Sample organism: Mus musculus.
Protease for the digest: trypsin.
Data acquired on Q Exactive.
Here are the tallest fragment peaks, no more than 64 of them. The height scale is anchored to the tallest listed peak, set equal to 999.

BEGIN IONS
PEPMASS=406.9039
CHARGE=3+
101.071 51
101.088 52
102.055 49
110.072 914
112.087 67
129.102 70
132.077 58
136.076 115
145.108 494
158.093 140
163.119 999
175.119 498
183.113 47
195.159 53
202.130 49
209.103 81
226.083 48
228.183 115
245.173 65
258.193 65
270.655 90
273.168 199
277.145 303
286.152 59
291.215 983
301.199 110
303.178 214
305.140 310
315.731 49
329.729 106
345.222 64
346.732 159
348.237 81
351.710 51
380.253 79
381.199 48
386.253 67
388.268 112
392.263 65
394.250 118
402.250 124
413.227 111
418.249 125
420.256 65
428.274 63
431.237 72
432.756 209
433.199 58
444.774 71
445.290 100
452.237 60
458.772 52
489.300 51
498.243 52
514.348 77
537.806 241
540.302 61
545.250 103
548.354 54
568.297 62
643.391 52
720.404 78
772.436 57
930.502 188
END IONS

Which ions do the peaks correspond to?
immonium Q (101.07); immonium E (102.06); immonium R-NH3 (112.09); cleaved tag (145.11); y1-NH3+ (158.09); y1+ (175.12); b1+ (202.13); a2+ (245.17); b2+ (273.17); y2-NH3+ (286.15); y2+ (303.18); b4++ (329.73); b3+ (386.25); b5++ (394.25); b6++ (458.77)

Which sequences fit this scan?
(itraq4)-GALK(itraq4)EEQR (secure)

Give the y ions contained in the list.
y1 and y2.

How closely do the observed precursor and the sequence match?
theoretical_mz=406.9063; error=-6.0 ppm.

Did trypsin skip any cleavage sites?
Cleavage did not occur after K4; the total is 1.